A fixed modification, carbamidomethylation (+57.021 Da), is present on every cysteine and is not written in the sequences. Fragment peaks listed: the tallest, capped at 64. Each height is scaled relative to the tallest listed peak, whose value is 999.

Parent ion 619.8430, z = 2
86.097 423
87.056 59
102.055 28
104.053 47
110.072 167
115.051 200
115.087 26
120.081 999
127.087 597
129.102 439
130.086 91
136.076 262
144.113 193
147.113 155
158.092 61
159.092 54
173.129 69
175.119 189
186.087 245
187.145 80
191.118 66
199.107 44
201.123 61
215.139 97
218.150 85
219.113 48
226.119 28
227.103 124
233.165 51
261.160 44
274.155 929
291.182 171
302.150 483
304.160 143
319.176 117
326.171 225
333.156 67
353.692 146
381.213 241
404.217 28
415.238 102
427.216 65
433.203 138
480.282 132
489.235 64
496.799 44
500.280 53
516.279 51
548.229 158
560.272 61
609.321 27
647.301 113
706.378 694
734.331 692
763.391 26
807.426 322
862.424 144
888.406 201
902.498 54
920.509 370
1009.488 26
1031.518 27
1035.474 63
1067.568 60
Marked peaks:
  86.097 immonium L/I
  102.055 immonium E
  120.081 immonium F
  129.102 y1-H2O
  130.086 y1-NH3
  136.076 immonium Y
  144.113 a1
  147.113 y1
  187.145 int LT-CO
  199.107 int TP
  201.123 y2-NH3
  215.139 int LT
  218.150 y2
  227.103 int PE
  233.165 int FL-CO
  261.160 int FL
  291.182 a2
  302.150 b2-NH3
  319.176 b2
  326.171 int PEV
  353.692 y6^2
  381.213 y3
  404.217 y7^2
  415.238 b3-NH3
  427.216 int TPEV
  480.282 y4
  489.235 int PEVY
  516.279 b4-NH3
  560.272 int PEVYA
  609.321 y5
  706.378 y6
  807.426 y7
  902.498 y8-H2O
  920.509 y8
  1067.568 y9
Likeliest peptide: K[Carbamyl]FLTPEVYAK - very likely
Elemental formula: C59H91N13O16
Calculated monoisotopic mass: 1237.6707 Da
Error: +0.6 ppm
From protein: Arginine kinase (DPMN_045310, A0A9D4I1A3)
Species: Dreissena polymorpha
Observed mass: 1237.671 Da
Residues whose order the peaks leave open: none

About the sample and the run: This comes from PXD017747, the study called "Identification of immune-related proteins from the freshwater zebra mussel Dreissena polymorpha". Sample species: Dreissena polymorpha. Digestion enzyme: trypsin. Recorded on Q Exactive HF.